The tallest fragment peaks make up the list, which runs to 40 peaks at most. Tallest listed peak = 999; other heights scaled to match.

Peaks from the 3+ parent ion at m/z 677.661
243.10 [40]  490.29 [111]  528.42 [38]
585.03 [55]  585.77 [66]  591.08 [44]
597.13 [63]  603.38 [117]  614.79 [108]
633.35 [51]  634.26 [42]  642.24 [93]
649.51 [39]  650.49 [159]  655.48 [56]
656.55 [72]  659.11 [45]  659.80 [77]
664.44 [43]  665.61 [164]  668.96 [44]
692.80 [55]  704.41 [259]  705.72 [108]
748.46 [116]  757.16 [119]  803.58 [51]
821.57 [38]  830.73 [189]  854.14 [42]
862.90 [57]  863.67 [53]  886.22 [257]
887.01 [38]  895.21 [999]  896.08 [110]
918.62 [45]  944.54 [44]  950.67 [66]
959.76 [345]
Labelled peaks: b2 = 243.10, y4 = 490.29, y9 2+ = 528.42, y10 2+ = 585.77, y5 = 603.38, b10 2+ = 614.79, y11 2+ = 642.24, b11 2+ = 664.44, y12 2+ = 692.80, y6 = 704.41, b12-H2O 2+ = 705.72, b6 = 748.46, y13 2+ = 757.16, y7 = 803.58, y14 2+ = 830.73, y15-H2O 2+ = 886.22, y15 2+ = 895.21, y8 = 918.62, y16 2+ = 959.76
Likeliest peptide: IEEM(ox)QTIDHDVTISEVR (secure, 99%)
Modified residues: oxidation on M4
Molecular formula: C84H139N23O33S
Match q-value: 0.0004
From protein: Uncharacterized protein (SAMN02745229_02497, A0A1M5ZNI9)
Residues: 1163-1179
Organism: Butyrivibrio fibrisolvens
Neutral mass: 2029.961 Da
Stretches of unproven order: S14-R17

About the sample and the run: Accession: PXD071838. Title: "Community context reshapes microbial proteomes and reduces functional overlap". The protease used was trypsin. Fragmentation was done with CID. Fragment tolerance: 0.5 m/z.